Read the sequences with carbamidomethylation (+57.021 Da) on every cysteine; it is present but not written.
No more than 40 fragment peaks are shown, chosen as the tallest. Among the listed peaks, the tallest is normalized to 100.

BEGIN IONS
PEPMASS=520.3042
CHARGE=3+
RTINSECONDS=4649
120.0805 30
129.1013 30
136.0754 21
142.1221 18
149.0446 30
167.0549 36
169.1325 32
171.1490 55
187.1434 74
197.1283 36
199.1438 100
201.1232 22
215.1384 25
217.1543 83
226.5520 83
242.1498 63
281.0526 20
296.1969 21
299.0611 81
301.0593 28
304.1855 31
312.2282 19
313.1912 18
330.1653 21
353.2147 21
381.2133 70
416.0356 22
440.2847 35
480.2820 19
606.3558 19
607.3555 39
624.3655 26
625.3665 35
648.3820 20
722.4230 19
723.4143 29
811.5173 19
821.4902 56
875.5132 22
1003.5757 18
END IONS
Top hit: ITLDLQNIVM(ox)KVR (confidence 90%)
PTMs: oxidation on M10
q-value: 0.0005
Species: Fervidobacterium changbaicum
Observed mass: 1557.891 Da
Fragment ions: {"a(2)": 187.1434, "b(2)-H2O": 197.1283, "b(2)": 215.1384, "y(5)": 648.3820, "y(12) 2+": 723.4143, "y(7)-CH4SO": 811.5173, "y(7)": 875.5132, "y(8)": 1003.5757}

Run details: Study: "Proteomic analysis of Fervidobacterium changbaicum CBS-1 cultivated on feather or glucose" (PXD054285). Source organism: Fervidobacterium changbaicum. Conditions of this sample: strain: CBS-1; genome: CP026721. Protease used: trypsin. The instrument used was Orbitrap Exploris 480.